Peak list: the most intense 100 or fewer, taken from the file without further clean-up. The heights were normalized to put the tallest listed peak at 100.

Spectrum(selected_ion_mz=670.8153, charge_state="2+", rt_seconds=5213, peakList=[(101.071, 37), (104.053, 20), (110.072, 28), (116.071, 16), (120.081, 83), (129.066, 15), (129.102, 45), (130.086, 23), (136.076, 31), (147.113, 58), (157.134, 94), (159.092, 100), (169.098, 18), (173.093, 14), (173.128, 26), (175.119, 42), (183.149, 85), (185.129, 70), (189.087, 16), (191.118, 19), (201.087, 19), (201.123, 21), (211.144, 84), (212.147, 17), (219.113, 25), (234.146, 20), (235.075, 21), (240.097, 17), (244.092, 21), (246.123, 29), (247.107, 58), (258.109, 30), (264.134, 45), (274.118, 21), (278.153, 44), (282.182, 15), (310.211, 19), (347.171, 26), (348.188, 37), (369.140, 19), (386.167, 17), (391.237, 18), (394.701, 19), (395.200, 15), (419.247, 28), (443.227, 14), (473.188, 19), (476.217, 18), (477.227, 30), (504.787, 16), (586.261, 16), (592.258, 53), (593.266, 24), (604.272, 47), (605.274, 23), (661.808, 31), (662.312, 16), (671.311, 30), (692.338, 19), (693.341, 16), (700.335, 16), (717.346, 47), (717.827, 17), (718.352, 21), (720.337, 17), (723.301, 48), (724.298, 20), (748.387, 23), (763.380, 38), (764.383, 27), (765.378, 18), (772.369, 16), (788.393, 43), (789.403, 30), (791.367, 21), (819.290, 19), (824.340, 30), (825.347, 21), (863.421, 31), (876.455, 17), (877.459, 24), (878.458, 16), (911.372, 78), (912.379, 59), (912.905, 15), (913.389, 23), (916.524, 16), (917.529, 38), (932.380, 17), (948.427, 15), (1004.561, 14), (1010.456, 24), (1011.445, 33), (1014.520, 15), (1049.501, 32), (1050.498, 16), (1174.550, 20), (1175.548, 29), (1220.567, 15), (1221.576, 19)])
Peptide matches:
#1 QYWDEDLLMK	confident
Modified residues: none
Chemical formula: C61H89N13O19S
Precursor mass error: +3.1 ppm
Bonds covered: 6 of 9
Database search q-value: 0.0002
Protein's organism: Homo sapiens
Stretches of unproven order: Q1-Y2, E5-L7
Explained peaks: {"101.071": "a1", "104.053": "immonium M", "129.102": "y1-H2O", "130.086": "y1-NH3", "136.076": "immonium Y", "147.113": "y1", "159.092": "immonium W", "264.134": "a2", "274.118": "b2-H2O", "278.153": "y2", "391.237": "y3", "473.188": "internal-DEDL", "661.808": "precursor-H2O^2", "662.312": "precursor-H2O^2 M+1", "748.387": "y6", "819.290": "b6-H2O", "863.421": "y7", "932.380": "b7-H2O", "1049.501": "y8", "1050.498": "y8 M+1"}
Probable second peptide in the scan: FAQEQIAPLVSTMDENSK (3+, m/z 670.00): b2 219.113, y2 234.146, b3 347.171, y3 348.188, b4 476.217, y5 592.258, b5 604.272, y6 723.301, b7 788.393, y8 911.372

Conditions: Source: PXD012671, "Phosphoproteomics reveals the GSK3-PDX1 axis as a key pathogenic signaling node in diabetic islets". The study's record names Homo sapiens and Mus musculus. Experimental condition: material: pancreatic islets. Cleavage enzyme: trypsin. Acquisition: HCD on Q Exactive.